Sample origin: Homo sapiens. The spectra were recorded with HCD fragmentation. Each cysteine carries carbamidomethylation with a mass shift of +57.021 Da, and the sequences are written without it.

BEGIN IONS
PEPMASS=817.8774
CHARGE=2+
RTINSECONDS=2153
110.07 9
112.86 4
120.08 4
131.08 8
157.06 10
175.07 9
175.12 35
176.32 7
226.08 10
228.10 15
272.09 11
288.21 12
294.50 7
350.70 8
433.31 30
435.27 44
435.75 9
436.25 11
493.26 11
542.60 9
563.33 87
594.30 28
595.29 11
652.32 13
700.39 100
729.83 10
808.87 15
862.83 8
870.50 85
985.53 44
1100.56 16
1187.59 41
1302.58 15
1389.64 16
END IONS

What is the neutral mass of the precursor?
By the relation M = (m/z − 1.00728) × 2, M is 1633.740 Da.

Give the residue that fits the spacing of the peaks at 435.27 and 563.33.
The gap is 128.06, which matches glutamine (Q), residue mass 128.06.

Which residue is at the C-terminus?
R, arginine.

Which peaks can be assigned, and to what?
m/z 110.07: H immonium
m/z 120.08: F immonium
m/z 131.08: a2
m/z 157.06: int. SS-H2O
m/z 175.07: int. SS
m/z 175.12: y1
m/z 228.10: b3-H2O
m/z 288.21: y2
m/z 435.27: y3
m/z 435.75: y7^2
m/z 493.26: y8^2
m/z 563.33: y4
m/z 594.30: y10^2
m/z 700.39: y5
m/z 729.83: y13-H2O^2
m/z 808.87: precursor-H2O^2
m/z 870.50: y7
m/z 985.53: y8
m/z 1100.56: y9
m/z 1187.59: y10
m/z 1389.64: y12

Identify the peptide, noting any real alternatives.
ASSSDSDDGLHQFLR [confident]

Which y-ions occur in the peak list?
y1, y2, y3, y4, y5, y7, y8, y9, y10 and y12.

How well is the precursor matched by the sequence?
The theoretical value, m/z 817.8739, yields a relative error of +4.3 ppm.